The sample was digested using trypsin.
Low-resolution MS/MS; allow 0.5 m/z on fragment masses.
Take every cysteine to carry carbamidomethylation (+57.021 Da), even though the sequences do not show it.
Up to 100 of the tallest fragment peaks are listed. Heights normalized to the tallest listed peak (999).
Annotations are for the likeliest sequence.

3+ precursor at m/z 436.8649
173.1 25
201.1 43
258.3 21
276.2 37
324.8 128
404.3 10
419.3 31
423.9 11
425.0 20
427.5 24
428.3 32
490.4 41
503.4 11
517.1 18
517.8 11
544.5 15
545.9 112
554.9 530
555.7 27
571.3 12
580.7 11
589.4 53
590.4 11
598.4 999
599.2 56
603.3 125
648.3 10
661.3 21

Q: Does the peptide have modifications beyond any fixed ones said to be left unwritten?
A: None.

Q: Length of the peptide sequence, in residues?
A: The peptide has 11 residues.

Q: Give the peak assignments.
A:
173.1 → a2
201.1 → b2
276.2 → y2
324.8 → y5++
490.4 → y8++
545.9 → y9-H2O++
554.9 → y9++
589.4 → y10-H2O++
598.4 → y10++
661.3 → b6

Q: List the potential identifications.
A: ISEDTDDKEEK [99%]

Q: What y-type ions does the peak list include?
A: y2, y5, y8, y9 and y10.

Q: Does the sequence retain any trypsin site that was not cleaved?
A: 1: after K8.

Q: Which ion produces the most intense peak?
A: Peak at m/z 598.4, assigned y10++: the last 10 residues (SEDTDDKEEK), charge 2+.